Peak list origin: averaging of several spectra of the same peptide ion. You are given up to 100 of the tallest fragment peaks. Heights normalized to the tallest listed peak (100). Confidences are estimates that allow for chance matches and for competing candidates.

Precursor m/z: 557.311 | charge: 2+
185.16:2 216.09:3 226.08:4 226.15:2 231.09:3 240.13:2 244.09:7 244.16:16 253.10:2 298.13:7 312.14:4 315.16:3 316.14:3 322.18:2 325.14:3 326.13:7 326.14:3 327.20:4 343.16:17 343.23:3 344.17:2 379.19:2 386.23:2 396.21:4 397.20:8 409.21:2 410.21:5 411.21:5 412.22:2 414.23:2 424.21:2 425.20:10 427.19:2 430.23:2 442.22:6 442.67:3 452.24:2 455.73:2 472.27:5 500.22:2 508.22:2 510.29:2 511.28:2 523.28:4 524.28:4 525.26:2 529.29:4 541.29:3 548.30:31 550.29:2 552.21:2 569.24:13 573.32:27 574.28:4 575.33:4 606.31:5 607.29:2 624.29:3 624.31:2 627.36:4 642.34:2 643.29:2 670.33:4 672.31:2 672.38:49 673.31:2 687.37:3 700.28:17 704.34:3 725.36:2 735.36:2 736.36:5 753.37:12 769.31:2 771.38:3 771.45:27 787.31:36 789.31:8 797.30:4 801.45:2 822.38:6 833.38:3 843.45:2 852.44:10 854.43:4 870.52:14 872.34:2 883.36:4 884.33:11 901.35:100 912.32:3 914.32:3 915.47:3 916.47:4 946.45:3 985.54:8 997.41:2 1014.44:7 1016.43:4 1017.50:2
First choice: QDVVVTEVPK, probability 99%
Modified residues: none | Elemental formula: C49H84N12O17 | Theoretical neutral mass: 1112.6077 Da | Share of listed intensity explained: 43%
Peak labels:
- 672.38: y6
- 548.30: precursor-H2O(2+)
- 573.32: y5
- 771.45: y7
- 343.16: b3
- 244.16: y2
- 870.52: y8
- 753.37: b7-H2O
- 852.44: b8-H2O
- 425.20: b4-NH3
- 985.54: y9
- 244.09: b2
- 326.13: b3-NH3
- 442.22: b4
- 472.27: y4
- 523.28: b5-H2O
- 226.08: b2-H2O
- 325.14: b3-H2O
- 343.23: y3
- 315.16: a3
- 541.29: b5
- 231.09: internal-TE
- 771.38: b7
- 216.09: a2
- 386.23: y7(2+)
- 642.34: b6
- 226.15: y2-H2O
- 424.21: b4-H2O
- 414.23: a4

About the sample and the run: Sample species: Zea mays. Fragmentation | CID.